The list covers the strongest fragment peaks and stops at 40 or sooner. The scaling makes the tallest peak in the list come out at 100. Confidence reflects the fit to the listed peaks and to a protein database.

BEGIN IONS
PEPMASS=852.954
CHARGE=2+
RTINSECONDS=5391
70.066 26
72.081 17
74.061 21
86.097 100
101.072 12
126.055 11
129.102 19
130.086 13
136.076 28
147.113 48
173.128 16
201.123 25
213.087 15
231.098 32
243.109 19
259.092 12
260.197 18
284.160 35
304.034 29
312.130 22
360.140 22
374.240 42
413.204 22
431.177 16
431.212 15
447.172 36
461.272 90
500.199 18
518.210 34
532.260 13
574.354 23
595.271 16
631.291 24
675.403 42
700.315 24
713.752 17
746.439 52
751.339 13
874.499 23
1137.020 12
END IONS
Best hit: ISTEEASLQATLSNIK
Conf.: confident
Lower-ranked matches: none close
Modified residues: none | Molecular formula: C72H125N19O28 | Intensity explained: 74% | Bonds covered: 11 of 15 | Source protein: ATP synthase subunit d, mitochondrial (CNAG_07487, J9VLM0) | Protein's organism: Cryptococcus neoformans | Stretches of unproven order: I1-S2, T3-E4, E5-A6, S7-L8
Annotated peaks: 147.113 = y1 +K, 260.197 = y2 +I, 374.240 = y3 +N, 461.272 = y4 +S, 574.354 = y5 +L, 675.403 = y6 +T, 746.439 = y7 +A, 874.499 = y8 +Q, 201.123 = b2 +IS, 431.212 = b4 +TE, 631.291 = b6 +EA, 129.102 = y1-H2O, 130.086 = y1-NH3, 284.160 = b3-H2O, 413.204 = b4-H2O, 700.315 = b7-H2O, 173.128 = a2, 213.087 = TE-H2O internal, 231.098 = TE internal, 259.092 = EE internal, 360.140 = TEE internal, 431.177 = TEEA internal, 447.172 = STEE internal, 74.061 = imm. T, 86.097 = imm. L/I, 101.072 = imm. Q

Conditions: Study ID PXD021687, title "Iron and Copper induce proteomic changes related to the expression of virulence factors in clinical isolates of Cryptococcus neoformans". Organism: Cryptococcus neoformans VNI. The sample: strain: clinical isolate 2807 (VNI); material: cytoplasmic protein extract of yeast cells; medium: minimal medium. Digestion protease: trypsin. Instrument for these spectra: Q Exactive HF.